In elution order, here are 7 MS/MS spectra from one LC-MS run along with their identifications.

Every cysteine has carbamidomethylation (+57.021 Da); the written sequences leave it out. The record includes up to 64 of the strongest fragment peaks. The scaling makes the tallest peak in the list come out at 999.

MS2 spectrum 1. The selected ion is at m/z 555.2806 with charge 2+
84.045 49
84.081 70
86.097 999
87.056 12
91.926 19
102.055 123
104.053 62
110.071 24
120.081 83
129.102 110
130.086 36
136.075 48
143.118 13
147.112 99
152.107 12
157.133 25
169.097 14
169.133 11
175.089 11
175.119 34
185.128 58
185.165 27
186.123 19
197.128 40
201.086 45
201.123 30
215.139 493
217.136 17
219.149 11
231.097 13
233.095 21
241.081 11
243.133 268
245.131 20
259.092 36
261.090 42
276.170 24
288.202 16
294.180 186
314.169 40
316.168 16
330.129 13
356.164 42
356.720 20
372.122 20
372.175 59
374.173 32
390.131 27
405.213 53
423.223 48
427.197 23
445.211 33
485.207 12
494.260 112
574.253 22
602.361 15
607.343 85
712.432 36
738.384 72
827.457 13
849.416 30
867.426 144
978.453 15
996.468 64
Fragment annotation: 147.112 -> y1 +K | 294.180 -> y2 +F | 423.223 -> y3 +E | 494.260 -> y4 +A | 607.343 -> y5 +L | 738.384 -> y6 +M | 867.426 -> y7 +E | 996.468 -> y8 +E | 243.133 -> b2 +LE | 372.175 -> b3 +E | 129.102 -> y1-H2O | 130.086 -> y1-NH3 | 276.170 -> y2-H2O | 405.213 -> y3-H2O | 849.416 -> y7-H2O | 978.453 -> y8-H2O | 485.207 -> b4-H2O | 215.139 -> a2 | 157.133 -> internal-LA-CO | 185.128 -> internal-LA | 201.086 -> internal-AE | 217.136 -> internal-ML-CO | 231.097 -> internal-EE-CO | 233.095 -> internal-EM-CO | 241.081 -> internal-EE-H2O | 245.131 -> internal-ML | 259.092 -> internal-EE | 261.090 -> internal-EM | 314.169 -> internal-LAE | 316.168 -> internal-MLA | 356.164 -> internal-EML-H2O | 372.122 -> internal-EEM-H2O | 374.173 -> internal-EML | 390.131 -> internal-EEM | 445.211 -> internal-EMLA | 84.045 -> Imm-E-H2O | 84.081 -> Imm-K-NH3 | 86.097 -> Imm-L/I | 102.055 -> Imm-E | 104.053 -> Imm-M | 120.081 -> Imm-F
Peptide matches:
- LEEMLAEFK [99%]

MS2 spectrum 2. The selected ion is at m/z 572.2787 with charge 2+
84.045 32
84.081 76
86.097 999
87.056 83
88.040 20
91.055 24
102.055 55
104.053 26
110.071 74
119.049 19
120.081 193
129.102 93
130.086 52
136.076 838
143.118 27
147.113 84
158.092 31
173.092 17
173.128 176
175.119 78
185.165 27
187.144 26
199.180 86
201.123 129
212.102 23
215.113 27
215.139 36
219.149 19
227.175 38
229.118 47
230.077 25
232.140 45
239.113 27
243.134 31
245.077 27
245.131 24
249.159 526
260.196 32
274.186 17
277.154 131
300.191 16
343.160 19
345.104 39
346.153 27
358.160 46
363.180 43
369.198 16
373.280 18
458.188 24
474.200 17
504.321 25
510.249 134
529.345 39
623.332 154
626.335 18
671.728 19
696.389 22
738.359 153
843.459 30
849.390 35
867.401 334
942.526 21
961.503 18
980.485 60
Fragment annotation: 175.119 -> y1 +R | 232.140 -> y2 +G | 363.180 -> y3 +M | 510.249 -> y4 +F | 623.332 -> y5 +I | 738.359 -> y6 +D | 867.401 -> y7 +E | 980.485 -> y8 +L | 277.154 -> b2 +YL | 158.092 -> y1-NH3 | 215.113 -> y2-NH3 | 346.153 -> y3-NH3 | 849.390 -> y7-H2O | 249.159 -> a2 | 215.139 -> internal-LE-CO | 229.118 -> internal-DI | 243.134 -> internal-LE | 245.077 -> internal-ED | 358.160 -> internal-LED | 84.045 -> Imm-E-H2O | 86.097 -> Imm-L/I | 88.040 -> Imm-D | 102.055 -> Imm-E | 104.053 -> Imm-M | 120.081 -> Imm-F | 136.076 -> Imm-Y
Peptide matches:
- YLEDIFMGR [99%]
Another precursor seems to contribute: SLVFFTTSLK (2+, m/z 571.83): 147.113 -> y1 | 201.123 -> b2 | 260.196 -> y2 | 300.191 -> b3 | 696.389 -> y6 | 843.459 -> y7 | 942.526 -> y8

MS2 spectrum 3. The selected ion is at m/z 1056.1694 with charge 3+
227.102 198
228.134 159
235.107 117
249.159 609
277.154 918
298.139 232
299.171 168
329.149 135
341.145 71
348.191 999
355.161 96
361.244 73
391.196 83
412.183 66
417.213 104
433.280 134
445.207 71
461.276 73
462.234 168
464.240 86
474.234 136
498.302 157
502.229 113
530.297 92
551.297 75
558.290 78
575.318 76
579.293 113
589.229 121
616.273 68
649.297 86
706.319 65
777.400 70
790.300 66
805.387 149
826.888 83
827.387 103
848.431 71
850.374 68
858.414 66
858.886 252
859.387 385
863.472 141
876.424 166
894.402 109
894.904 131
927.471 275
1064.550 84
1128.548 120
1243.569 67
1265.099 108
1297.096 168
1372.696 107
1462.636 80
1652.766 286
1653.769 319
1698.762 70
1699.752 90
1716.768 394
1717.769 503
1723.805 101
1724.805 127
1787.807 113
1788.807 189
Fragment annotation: 361.244 -> y3 +TIK | 498.302 -> y4 +H | 927.471 -> y8 | 464.240 -> y8(2+) | 1128.548 -> y10 +SN | 1243.569 -> y11 +D | 1716.768 -> y16 | 858.886 -> y16(2+) | 1787.807 -> y17 +A | 894.402 -> y17(2+) | 277.154 -> b2 +LY | 348.191 -> b3 +A | 461.276 -> b4 +I | 575.318 -> b5 +N | 863.472 -> y8-CH4SO | 1064.550 -> y10-CH4SO | 1652.766 -> y16-CH4SO | 1698.762 -> y16-H2O | 1699.752 -> y16-NH3 | 826.888 -> y16-CH4SO(2+) | 850.374 -> y16-NH3(2+) | 1723.805 -> y17-CH4SO | 558.290 -> b5-NH3 | 249.159 -> a2 | 433.280 -> a4 | 227.102 -> internal-PE | 228.134 -> internal-IN | 235.107 -> internal-YA | 298.139 -> internal-PEA | 299.171 -> internal-AIN | 341.145 -> internal-NPE | 355.161 -> internal-PEAG | 412.183 -> internal-NPEA | 462.234 -> internal-YAIN | 502.229 -> internal-PEAGF | 589.229 -> internal-PGTSMD | 649.297 -> internal-PEAGFF | 827.387 -> y16-CH4SO(2+) iso1 | 859.387 -> y16(2+) iso1 | 894.904 -> y17(2+) iso1 | 1653.769 -> y16-CH4SO iso1 | 1717.769 -> y16 iso1 | 1724.805 -> y17-CH4SO iso1 | 1788.807 -> y17 iso1
Peptide matches:
- LYAINPEAGFFGVAPGTSMDSNPNAM[+15.9949]HTIK [90%]

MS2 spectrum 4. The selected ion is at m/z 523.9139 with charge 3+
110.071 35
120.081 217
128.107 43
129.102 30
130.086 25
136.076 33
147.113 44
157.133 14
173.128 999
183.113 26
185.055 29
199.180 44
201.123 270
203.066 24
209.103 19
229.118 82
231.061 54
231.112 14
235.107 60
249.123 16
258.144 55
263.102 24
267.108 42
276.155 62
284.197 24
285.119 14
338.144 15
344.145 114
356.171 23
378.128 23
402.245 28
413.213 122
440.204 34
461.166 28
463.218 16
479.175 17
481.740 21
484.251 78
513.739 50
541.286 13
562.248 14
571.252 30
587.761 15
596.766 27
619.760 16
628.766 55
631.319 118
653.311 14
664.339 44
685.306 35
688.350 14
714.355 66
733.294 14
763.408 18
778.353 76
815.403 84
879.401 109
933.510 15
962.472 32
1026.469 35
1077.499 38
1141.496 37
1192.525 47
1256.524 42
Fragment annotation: 147.113 -> y1 +K | 276.155 -> y2 +E | 413.213 -> y3 +H | 484.251 -> y4 +A | 631.319 -> y5 +F | 778.353 -> y6 +M[+15.9949] | 879.401 -> y7 +T | 440.204 -> y7(2+) | 1026.469 -> y8 +F | 513.739 -> y8(2+) | 1141.496 -> y9 +D | 571.252 -> y9(2+) | 1256.524 -> y10 +D | 628.766 -> y10(2+) | 685.306 -> y11(2+) +I | 201.123 -> b2 +SL | 129.102 -> y1-H2O | 130.086 -> y1-NH3 | 258.144 -> y2-H2O | 714.355 -> y6-CH4SO | 815.403 -> y7-CH4SO | 962.472 -> y8-CH4SO | 481.740 -> y8-CH4SO(2+) | 1077.499 -> y9-CH4SO | 562.248 -> y9-H2O(2+) | 1192.525 -> y10-CH4SO | 596.766 -> y10-CH4SO(2+) | 619.760 -> y10-H2O(2+) | 653.311 -> y11-CH4SO(2+) | 183.113 -> b2-H2O | 173.128 -> a2 | 203.066 -> internal-DD-CO | 209.103 -> internal-AH | 229.118 -> internal-ID | 231.061 -> internal-DD | 231.112 -> internal-FT-H2O | 235.107 -> internal-DF-CO | 249.123 -> internal-FT | 263.102 -> internal-DF | 267.108 -> internal-HE | 338.144 -> internal-AHE | 344.145 -> internal-IDD | 356.171 -> internal-FAH | 378.128 -> internal-DDF | 479.175 -> internal-DDFT | 110.071 -> Imm-H | 120.081 -> Imm-F
Peptide matches:
- SLIDDFTM[+15.9949]FAHEK [99%]

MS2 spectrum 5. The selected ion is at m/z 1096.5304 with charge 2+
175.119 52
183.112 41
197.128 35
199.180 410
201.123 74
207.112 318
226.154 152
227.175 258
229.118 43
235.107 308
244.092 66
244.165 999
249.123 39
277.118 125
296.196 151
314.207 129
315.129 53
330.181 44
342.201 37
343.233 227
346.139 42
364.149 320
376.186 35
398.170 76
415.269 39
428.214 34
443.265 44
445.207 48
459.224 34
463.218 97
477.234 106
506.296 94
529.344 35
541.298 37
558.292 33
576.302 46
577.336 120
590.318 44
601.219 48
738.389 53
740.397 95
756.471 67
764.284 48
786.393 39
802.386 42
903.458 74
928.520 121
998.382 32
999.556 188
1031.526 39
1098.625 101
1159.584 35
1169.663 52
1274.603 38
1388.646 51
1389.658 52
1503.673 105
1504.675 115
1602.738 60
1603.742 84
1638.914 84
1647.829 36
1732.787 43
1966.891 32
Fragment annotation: 244.165 -> y2 +PK | 343.233 -> y3 +V | 506.296 -> y4 +Y | 577.336 -> y5 +A | 740.397 -> y6 +Y | 903.458 -> y7 +Y | 1031.526 -> y8 +Q | 1159.584 -> y9 +Q | 1274.603 -> y10 +D | 1388.646 -> y11 +N | 1503.673 -> y12 +D | 1602.738 -> y13 +V | 227.175 -> b2 +LI | 314.207 -> b3 +S | 590.318 -> b5 +FE | 226.154 -> y2-H2O | 296.196 -> b3-H2O | 443.265 -> b4-H2O | 199.180 -> a2 | 183.112 -> internal-IS-H2O | 197.128 -> internal-VP | 201.123 -> internal-IS | 207.112 -> internal-SF-CO | 229.118 -> internal-EV | 235.107 -> internal-SF | 244.092 -> internal-DQ | 249.123 -> internal-FE-CO | 277.118 -> internal-FE | 346.139 -> internal-SFE-H2O | 364.149 -> internal-SFE | 376.186 -> internal-FEV | 398.170 -> internal-YYA | 463.218 -> internal-SFEV | 477.234 -> internal-ISFE | 1389.658 -> y11 iso1 | 1504.675 -> y12 iso1 | 1603.742 -> y13 iso1
Peptide matches:
- LISFEVDNDQQYYAYVPK [99%]

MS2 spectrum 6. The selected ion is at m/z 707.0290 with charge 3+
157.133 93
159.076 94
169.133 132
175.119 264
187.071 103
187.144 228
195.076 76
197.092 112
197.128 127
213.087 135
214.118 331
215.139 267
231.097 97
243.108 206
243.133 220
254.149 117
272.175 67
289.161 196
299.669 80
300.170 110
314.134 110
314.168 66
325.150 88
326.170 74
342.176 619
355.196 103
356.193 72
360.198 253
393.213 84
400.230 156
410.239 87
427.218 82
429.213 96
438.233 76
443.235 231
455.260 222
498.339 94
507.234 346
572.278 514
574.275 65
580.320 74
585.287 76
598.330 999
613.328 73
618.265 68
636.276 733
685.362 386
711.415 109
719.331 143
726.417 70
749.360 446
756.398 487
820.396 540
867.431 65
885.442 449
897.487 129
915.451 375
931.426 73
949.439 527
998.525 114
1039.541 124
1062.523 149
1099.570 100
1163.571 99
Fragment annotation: 175.119 -> y1 +R | 289.161 -> y2 +N | 360.198 -> y3 +A | 507.234 -> y4 +M[+15.9949] | 636.276 -> y5 +E | 749.360 -> y6 +I | 820.396 -> y7 +A | 949.439 -> y8 +E | 1062.523 -> y9 +L | 1163.571 -> y10 +T | 214.118 -> b2 +VN | 342.176 -> b3 +Q | 455.260 -> b4 +I | 613.328 -> b6 +GT | 726.417 -> b7 +L | 443.235 -> y4-CH4SO | 572.278 -> y5-CH4SO | 618.265 -> y5-H2O | 685.362 -> y6-CH4SO | 756.398 -> y7-CH4SO | 885.442 -> y8-CH4SO | 931.426 -> y8-H2O | 998.525 -> y9-CH4SO | 1099.570 -> y10-CH4SO | 197.092 -> b2-NH3 | 325.150 -> b3-NH3 | 438.233 -> b4-NH3 | 1039.541 -> b10-H2O | 159.076 -> internal-GT | 187.144 -> internal-TL-CO | 197.128 -> internal-TL-H2O | 213.087 -> internal-TE-H2O | 215.139 -> internal-TL | 231.097 -> internal-TE | 243.108 -> internal-NQ | 243.133 -> internal-LE | 314.168 -> internal-LEA | 356.193 -> internal-NQI
Peptide matches:
- VNQIGTLTETLEAIEM[+15.9949]ANR [99%]

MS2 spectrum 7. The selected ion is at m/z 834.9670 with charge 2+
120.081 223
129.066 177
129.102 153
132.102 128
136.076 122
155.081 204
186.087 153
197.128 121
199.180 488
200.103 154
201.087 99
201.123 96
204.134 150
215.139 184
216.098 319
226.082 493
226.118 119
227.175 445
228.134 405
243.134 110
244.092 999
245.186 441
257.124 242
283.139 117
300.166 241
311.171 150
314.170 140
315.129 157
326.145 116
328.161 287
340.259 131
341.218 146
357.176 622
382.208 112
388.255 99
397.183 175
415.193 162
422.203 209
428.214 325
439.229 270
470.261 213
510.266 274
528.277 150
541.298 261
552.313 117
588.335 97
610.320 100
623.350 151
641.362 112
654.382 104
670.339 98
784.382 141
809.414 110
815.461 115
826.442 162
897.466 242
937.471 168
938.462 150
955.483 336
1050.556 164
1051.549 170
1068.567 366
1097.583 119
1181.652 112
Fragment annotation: 132.102 -> y1 +L | 245.186 -> y2 +I | 129.066 -> b2 +GA | 200.103 -> b3 +A | 257.124 -> b4 +G | 328.161 -> b5 +A | 415.193 -> b6 +S | 528.277 -> b7 +I | 641.362 -> b8 +L | 826.442 -> b10 +NA | 955.483 -> b11 +E | 1068.567 -> b12 +L | 1181.652 -> b13 +I | 227.175 -> y2-H2O | 470.261 -> y4-H2O | 397.183 -> b6-H2O | 510.266 -> b7-H2O | 623.350 -> b8-H2O | 809.414 -> b10-NH3 | 937.471 -> b11-H2O | 938.462 -> b11-NH3 | 1050.556 -> b12-H2O | 1051.549 -> b12-NH3 | 300.166 -> a5 | 216.098 -> internal-GAS | 314.170 -> internal-AEL | 315.129 -> internal-NAE | 341.218 -> internal-ILN | 357.176 -> internal-INE | 428.214 -> internal-LNAE
Peptide matches:
- GAAGASILNAELINEIL [90%]

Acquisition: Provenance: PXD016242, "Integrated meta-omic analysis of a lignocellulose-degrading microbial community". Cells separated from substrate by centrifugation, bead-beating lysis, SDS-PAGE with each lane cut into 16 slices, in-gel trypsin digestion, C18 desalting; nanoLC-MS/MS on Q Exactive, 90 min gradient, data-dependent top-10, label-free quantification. Sample details: organism: SEM1b microbial consortium (Ruminiclostridium thermocellum, Coprothermobacter proteolyticus, Methanothermobacter thermautotrophicus and others); material: cells from culture; medium: spruce cellulose medium; time: 18 h. The sample was digested using trypsin. For these measurements the instrument was Q Exactive and fragmentation was done by HCD.